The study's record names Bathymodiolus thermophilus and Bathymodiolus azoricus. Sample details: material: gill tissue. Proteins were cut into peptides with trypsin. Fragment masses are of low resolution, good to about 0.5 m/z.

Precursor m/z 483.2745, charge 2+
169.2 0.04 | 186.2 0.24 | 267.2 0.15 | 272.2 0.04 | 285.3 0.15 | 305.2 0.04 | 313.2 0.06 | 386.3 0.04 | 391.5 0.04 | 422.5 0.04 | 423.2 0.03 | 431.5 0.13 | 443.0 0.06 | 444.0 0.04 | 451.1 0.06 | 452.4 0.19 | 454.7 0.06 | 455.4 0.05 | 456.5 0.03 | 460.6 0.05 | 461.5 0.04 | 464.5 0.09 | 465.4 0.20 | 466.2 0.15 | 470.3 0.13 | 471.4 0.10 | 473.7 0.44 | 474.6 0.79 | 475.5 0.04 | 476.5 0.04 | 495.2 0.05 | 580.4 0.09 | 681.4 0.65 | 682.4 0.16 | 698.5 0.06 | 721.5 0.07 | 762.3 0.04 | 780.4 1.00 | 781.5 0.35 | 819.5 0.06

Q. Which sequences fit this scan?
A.
1. GKVTQFGTK (confidence 99%)

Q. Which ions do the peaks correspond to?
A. 305.2: y3 +GTK, 452.4: y4 +F, 580.4: y5 +Q, 681.4: y6 +T, 780.4: y7 +V, 186.2: b2 +GK, 285.3: b3 +V, 386.3: b4 +T, 819.5: b8, 169.2: b2-17, 267.2: b3-18, 474.6: parent-18(2+), 682.4: y6 iso1, 781.5: y7 iso1

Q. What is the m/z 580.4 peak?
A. m/z 580.4 is identified as y5, representing the last 5 residues (QFGTK), charge 1+.

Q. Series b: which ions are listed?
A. b2, b3, b4 and b8.

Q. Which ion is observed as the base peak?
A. The signal at m/z 780.4 is annotated y7: the last 7 residues (VTQFGTK), charge 1+.